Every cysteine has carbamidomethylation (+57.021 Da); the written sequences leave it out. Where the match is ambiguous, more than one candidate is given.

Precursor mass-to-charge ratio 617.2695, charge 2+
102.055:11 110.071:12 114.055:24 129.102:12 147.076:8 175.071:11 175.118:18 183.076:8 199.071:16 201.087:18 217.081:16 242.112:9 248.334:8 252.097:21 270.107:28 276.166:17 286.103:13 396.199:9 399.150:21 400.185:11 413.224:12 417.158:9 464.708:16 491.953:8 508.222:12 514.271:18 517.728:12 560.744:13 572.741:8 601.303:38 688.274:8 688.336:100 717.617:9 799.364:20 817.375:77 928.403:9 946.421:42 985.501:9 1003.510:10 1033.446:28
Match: (+42.01)-ASSEESSTHTR
Chance of being right: 0.99
Modified residues: acetylation on the N-terminus
Formula: C47H76N16O23
Calculated monoisotopic mass: 1232.5269 Da
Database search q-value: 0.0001
Protein: Krueppel-like factor 3 isoform X1 (LOC116287338, A0A6P8H2P6)
Assigned peaks: y1 175.118 | y2 276.166 | y3 413.224 | y4 514.271 | y5 601.303 | y6 688.336 | y7 817.375 | y8 946.421 | y9 1033.446 | y10 2+ 560.744 | b1 114.055 | b2 201.087 | b4 417.158 | y3-NH3 396.199 | y7-H2O 799.364 | y7-H2O 2+ 400.185 | y8-H2O 928.403 | y8-H2O 2+ 464.708 | y9-H2O 2+ 508.222 | b2-H2O 183.076 | b3-H2O 270.107 | b4-H2O 399.150 | internal SS-CO 147.076 | internal SS 175.071 | internal SE-H2O 199.071 | internal SE 217.081 | imm E 102.055 | imm H 110.071

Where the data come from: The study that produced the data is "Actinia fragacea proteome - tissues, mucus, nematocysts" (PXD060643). Sample: Actinia fragacea. Experimental condition: material: nematocysts; extract: SDT buffer protein extract, trypsin digest. The protein sample was treated with trypsin for digestion. Spectra were acquired on Q Exactive HF.